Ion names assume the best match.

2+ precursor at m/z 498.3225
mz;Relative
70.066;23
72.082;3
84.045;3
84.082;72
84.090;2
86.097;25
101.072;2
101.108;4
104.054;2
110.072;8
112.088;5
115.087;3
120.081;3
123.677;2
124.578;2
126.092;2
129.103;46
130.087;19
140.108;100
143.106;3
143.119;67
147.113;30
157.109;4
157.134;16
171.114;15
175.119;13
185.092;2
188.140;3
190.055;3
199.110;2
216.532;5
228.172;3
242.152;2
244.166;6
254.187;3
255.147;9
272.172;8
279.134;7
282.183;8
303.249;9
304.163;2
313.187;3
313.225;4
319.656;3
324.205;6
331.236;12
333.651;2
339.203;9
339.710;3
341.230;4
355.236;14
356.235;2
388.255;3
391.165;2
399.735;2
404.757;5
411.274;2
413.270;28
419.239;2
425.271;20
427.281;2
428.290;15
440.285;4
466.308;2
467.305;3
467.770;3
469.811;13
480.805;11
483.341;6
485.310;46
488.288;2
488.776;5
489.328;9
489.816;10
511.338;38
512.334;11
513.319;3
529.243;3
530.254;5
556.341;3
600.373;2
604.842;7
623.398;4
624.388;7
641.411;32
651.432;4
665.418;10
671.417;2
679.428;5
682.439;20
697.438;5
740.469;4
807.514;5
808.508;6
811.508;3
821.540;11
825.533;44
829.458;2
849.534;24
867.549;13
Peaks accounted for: 147.113 [y1 +K] | 331.236 [y2 +K(prop)] | 388.255 [y3 +G] | 485.310 [y4 +P] | 641.411 [y5 +R] | 825.533 [y6 +K(prop)] | 413.270 [y6++] | 469.811 [y7++ +L] | 171.114 [b2 +GL] | 355.236 [b3 +K(prop)] | 511.338 [b4 +R] | 665.418 [b6 +PG] | 849.534 [b7 +K(prop)] | 425.271 [b7++] | 129.103 [y1-H2O] | 130.087 [y1-NH3] | 313.225 [y2-H2O] | 624.388 [y5-NH3] | 808.508 [y6-NH3] | 404.757 [y6-NH3++] | 324.205 [b6-H2O++] | 143.119 [a2] | 483.341 [a4] | 821.540 [a7] | 242.152 [internal-GK(prop)] | 339.203 [internal-PGK(prop)] | 341.230 [internal-K(prop)R] | 70.066 [imm P] | 84.082 [imm K-NH3] | 86.097 [imm L/I] | 101.108 [imm K] | 112.088 [imm R-NH3]
Rank 1: GLK(prop)RPGK(prop)K
Certainty: 90%
Other contenders: none found
Molecular formula: C45H82N14O11
Precursor error: +1.7 ppm
Bond coverage: 7 of 7
Organism: Homo sapiens
Precursor neutral mass: 994.630 Da
Order not shown by the fragments: none

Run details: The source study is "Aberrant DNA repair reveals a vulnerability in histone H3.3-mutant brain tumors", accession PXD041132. The sample analysed here came from Homo sapiens. Protease for the digest: trypsin. Setup: Q Exactive HF, HCD.